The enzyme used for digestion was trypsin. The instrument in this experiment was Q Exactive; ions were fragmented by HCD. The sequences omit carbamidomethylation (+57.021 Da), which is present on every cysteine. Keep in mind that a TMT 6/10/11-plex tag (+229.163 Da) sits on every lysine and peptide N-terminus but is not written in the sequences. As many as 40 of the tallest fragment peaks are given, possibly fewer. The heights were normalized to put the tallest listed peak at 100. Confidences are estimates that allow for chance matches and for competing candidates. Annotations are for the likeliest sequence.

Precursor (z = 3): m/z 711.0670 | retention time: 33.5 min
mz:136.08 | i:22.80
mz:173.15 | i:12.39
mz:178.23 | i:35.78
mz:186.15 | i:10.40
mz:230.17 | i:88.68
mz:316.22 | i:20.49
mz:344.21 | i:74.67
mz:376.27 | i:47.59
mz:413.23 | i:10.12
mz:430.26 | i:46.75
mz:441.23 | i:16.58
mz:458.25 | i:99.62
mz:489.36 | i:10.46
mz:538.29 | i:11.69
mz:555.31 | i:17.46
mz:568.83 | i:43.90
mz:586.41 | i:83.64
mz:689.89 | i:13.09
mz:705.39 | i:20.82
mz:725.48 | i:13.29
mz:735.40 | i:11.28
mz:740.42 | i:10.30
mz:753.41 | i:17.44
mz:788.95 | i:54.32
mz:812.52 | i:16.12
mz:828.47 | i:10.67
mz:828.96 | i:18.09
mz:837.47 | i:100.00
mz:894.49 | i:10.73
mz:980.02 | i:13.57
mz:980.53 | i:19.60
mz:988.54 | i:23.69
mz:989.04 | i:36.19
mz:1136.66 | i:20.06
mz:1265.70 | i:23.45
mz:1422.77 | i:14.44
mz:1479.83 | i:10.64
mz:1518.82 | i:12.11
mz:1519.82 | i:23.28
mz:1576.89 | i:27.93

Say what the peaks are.
- y_13 2+, 837.47
- b_2, 458.25
- tag ion, 230.17
- y_3, 586.41
- b_1, 344.21
- y_12 2+, 788.95
- y_1, 376.27
- a_2, 430.26
- y_8 2+, 568.83
- y_12, 1576.89
- y_9, 1265.70
- imm. Y, 136.08
- precursor-NH3 3+, 705.39
- a_1, 316.22
- y_8, 1136.66
- y_13-NH3 2+, 828.96
- b_3, 555.31
- b_5, 753.41
- b_2-NH3, 441.23
- y_5-NH3, 812.52
- y_4-NH3, 725.48
- y_10 2+, 689.89
- b_3-NH3, 538.29
- b_5-H2O, 735.40
- y_14 2+, 894.49
- y_13-H2O 2+, 828.47
- y_11, 1479.83
- y_2, 489.36
- y_11 2+, 740.42

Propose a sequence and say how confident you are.
NNPPTLEGSYSRPLK (99%)

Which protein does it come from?
Serine/threonine-protein kinase 24 (Stk24, B0LT89), residues 234 to 248.

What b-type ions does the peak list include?
b1, b2, b3 and b5.

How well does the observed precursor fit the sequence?
The calculated m/z comes out at 711.0686, for an error of -2.2 ppm.

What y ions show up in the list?
y1, y2, y3, y8, y9, y10, y11, y12, y13 and y14.